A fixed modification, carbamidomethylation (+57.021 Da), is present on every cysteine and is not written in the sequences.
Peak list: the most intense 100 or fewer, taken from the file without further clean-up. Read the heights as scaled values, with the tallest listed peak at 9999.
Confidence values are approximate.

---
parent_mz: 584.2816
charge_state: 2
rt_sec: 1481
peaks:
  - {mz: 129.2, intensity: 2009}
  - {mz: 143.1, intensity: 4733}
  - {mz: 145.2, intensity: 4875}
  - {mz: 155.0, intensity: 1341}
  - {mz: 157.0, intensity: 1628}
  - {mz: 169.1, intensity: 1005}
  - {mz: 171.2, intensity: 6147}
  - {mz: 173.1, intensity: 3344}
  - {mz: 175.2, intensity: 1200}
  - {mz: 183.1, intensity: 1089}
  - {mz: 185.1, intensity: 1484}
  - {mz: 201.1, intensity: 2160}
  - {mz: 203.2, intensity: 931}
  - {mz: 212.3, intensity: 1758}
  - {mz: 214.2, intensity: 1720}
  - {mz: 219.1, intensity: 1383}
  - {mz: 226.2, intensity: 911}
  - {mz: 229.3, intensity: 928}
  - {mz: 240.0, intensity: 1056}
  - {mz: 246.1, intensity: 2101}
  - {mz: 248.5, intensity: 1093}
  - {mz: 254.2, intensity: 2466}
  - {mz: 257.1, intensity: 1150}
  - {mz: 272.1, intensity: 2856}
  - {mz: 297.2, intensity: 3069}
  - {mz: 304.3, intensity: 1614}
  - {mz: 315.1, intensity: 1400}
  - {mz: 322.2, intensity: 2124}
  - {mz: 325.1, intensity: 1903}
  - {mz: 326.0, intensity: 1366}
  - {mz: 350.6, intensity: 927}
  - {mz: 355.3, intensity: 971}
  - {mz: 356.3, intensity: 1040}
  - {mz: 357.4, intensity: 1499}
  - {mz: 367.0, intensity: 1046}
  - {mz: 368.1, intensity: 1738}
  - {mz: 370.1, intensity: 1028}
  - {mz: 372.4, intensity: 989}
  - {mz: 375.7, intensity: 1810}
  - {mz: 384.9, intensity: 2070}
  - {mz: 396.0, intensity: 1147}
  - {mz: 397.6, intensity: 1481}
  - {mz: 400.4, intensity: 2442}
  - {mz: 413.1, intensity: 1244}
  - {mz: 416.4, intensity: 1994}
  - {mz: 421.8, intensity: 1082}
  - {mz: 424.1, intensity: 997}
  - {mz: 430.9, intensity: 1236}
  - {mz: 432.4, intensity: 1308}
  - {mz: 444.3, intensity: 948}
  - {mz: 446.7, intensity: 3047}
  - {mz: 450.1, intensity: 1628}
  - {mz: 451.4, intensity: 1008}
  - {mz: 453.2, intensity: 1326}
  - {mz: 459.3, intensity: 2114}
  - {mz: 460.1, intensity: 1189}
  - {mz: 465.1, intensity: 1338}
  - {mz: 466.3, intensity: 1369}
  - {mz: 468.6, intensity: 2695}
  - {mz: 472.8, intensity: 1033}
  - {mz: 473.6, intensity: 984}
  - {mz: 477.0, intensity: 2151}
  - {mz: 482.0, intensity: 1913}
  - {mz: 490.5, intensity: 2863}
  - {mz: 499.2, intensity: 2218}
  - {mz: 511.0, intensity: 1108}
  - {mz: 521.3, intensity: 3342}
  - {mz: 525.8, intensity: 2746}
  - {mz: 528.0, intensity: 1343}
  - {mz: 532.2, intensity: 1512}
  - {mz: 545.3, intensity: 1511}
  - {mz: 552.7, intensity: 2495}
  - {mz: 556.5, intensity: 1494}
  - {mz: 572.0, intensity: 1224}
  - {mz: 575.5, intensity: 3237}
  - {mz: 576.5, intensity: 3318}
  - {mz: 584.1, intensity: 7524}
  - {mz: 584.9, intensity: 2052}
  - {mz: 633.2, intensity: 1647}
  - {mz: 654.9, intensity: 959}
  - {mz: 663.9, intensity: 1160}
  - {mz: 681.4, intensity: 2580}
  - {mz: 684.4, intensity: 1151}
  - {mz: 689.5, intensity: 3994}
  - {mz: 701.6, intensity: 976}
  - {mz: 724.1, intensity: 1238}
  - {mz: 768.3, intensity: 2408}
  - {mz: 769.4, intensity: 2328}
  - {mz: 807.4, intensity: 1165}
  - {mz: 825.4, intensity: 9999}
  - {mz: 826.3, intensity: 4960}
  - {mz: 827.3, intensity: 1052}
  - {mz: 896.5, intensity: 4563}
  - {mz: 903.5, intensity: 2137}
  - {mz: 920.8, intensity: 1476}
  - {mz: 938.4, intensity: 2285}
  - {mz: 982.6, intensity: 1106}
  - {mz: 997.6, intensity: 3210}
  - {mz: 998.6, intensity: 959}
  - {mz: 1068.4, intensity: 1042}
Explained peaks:
175.2: y1 +R
521.3: y4 +FAQ
681.4: y5 +C
768.3: y6 +S
384.9: y6(2+)
825.4: y7 +G
896.5: y8 +A
997.6: y9 +T
1068.4: y10 +A
171.2: b2 +VA
272.1: b3 +T
400.4: b5 +AG
356.3: y3-18
254.2: b3-18
143.1: a2
575.5: prec-18(2+)
826.3: y7 M+1
998.6: y9 M+1
Best candidate: VATAGSCFAQR
Match probability: 98%
Modified residues: only the fixed ones; Elemental formula: C48H78N16O16S; Error: -1.4 ppm; Bonds covered: 8 of 10; Residues the ladder does not order: F8-Q10

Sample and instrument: The sample comes from Methylorubrum extorquens PA1. The peptides result from digestion with trypsin. The fragmentation method was HCD, and the measurements were made on Orbitrap Fusion. Expect fragment mass errors of up to 0.5 m/z.